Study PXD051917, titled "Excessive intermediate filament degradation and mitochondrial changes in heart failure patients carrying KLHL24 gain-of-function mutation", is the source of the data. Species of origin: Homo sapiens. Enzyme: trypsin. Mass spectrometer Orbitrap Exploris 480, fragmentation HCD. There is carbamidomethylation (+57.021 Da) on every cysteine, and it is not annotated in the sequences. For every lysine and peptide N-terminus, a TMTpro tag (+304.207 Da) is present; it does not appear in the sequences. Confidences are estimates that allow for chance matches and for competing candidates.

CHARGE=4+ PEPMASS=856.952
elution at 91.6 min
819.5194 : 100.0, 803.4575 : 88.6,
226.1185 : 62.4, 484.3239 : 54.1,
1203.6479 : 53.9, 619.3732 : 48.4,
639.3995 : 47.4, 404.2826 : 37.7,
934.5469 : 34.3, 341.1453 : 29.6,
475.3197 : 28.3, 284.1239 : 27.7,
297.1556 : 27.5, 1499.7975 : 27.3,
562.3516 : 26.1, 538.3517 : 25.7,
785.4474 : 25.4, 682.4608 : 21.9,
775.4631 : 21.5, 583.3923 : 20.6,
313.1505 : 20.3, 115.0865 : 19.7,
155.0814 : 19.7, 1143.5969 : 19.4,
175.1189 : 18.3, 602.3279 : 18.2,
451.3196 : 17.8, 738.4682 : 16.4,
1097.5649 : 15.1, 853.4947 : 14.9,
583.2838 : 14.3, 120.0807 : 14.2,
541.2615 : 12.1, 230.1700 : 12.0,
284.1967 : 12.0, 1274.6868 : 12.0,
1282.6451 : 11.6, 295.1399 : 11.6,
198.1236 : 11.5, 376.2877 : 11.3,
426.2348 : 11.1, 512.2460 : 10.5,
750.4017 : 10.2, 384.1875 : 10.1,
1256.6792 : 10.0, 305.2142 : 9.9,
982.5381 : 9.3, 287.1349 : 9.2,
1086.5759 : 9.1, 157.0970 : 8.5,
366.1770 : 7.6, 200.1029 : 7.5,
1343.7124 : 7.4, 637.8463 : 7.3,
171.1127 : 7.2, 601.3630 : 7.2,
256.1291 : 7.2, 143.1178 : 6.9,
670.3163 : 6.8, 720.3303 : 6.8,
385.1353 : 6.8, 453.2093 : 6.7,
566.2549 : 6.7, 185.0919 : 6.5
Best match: VASGPSPGEGISPQSAQAPQAPGDN(+0.98)HVVPVLR
P(correct): 99%
Theoretical neutral mass: 3423.7707 Da
Backbone bonds with an ion: 18 of 31
Source protein: Major vault protein (MVP, Q14764)
Species: Homo sapiens
Observed mass: 3423.779 Da
Residues the ladder does not order: P5-S6, P7-E9, P13-A18, P19-Q20, P22-D24, P29-L31
Assigned peaks:
143.12,internal GI-CO
155.08,internal GP
157.10,internal PS-CO
171.11,internal GI
175.12,y1
185.09,internal PS
198.12,internal PQ-CO
200.10,internal AQ
226.12,internal PQ
284.12,internal PGE
287.13,internal QSA
295.14,internal SPQ-H2O
297.16,internal QAP
305.21,intact tag
313.15,internal SPQ
341.15,internal PGEG
376.29,a1
384.19,internal PQSA
385.14,internal PGDN(+0.98)
404.28,b1
426.23,internal ISPQ
475.32,b2
484.32,y4
512.25,internal PQSAQ
541.26,internal PGEGIS
562.35,b3
566.25,internal PQAPGD
583.28,internal PQSAQA
583.39,y5
601.36,b4-H2O
602.33,y11(2+)
619.37,b4
637.85,y12(2+)
682.46,y6
750.40,y14(2+)
775.46,a6
785.45,b6-H2O
803.46,b6
819.52,y7
934.55,y8
1086.58,b9
1143.60,b10
1203.65,y11
1256.68,b11
1274.69,y12
1343.71,b12
1499.80,y14